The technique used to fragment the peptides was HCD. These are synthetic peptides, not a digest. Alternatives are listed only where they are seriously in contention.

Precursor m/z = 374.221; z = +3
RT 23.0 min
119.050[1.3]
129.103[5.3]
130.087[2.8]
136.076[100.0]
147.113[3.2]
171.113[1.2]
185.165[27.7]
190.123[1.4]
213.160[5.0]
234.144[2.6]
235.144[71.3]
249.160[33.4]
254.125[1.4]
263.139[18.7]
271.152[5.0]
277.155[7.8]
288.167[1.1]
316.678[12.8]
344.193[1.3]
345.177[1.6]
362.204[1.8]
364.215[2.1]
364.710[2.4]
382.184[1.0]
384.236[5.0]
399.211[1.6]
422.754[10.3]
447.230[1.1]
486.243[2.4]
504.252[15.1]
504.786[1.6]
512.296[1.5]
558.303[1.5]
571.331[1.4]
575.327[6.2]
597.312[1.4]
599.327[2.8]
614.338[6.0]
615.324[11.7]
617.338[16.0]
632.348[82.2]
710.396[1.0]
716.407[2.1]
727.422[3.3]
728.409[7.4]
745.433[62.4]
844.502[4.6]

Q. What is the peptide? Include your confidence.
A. IYVLGGRQSK
Posterior probability: 99%

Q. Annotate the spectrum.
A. y1-H2O at 129.103; y1-NH3 at 130.087; imm Y at 136.076; y1 at 147.113; int. LG at 171.113; int. VL-CO at 185.165; int. VL at 213.160; y2 at 234.144; int. YV-CO at 235.144; a2 at 249.160; int. YV at 263.139; int. GGR at 271.152; b2 at 277.155; y5++ at 288.167; y6++ at 316.678; y3-H2O at 344.193; y3-NH3 at 345.177; y3 at 362.204; y7-H2O++ at 364.215; y7-NH3++ at 364.710; int. LGGR at 384.236; int. GGRQ at 399.211; y8++ at 422.754; y5-NH3 at 558.303; y5 at 575.327; y6-H2O at 614.338; y6-NH3 at 615.324; y6 at 632.348; y7-H2O at 727.422; y7-NH3 at 728.409; y7 at 745.433; y8 at 844.502